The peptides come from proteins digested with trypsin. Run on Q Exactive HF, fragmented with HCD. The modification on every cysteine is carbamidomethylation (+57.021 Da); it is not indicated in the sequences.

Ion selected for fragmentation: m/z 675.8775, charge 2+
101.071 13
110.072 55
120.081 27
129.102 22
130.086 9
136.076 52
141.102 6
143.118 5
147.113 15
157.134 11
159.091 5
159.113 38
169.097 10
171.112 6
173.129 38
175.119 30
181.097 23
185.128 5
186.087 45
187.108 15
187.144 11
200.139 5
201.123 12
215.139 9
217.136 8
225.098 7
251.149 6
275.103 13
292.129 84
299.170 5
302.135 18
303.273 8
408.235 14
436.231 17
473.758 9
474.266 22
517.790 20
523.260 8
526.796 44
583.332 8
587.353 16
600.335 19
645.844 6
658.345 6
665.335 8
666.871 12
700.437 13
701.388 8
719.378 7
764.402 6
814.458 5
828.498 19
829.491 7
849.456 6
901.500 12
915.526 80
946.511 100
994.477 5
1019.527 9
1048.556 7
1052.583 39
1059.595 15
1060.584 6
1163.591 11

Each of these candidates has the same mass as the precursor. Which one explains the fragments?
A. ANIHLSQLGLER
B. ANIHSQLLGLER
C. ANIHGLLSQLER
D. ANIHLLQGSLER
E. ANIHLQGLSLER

ANIHSQLLGLER, choice B. Matches among the b and y ions: 11 for A, 14 for B, 8 for C, 8 for D and 8 for E.

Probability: 0.99
Explained peaks:
101.07	Imm-Q
110.07	Imm-H
175.12	y1+
186.09	b2+
299.17	b3+
408.24	a4+
436.23	b4+
474.27	y4+
517.79	y9-H2O++
523.26	b5+
526.80	y9++
583.33	y10++
587.35	y5+
666.87	precursor-H2O++
700.44	y6+
764.40	b7+
828.50	y7+
915.53	y8+
1052.58	y9+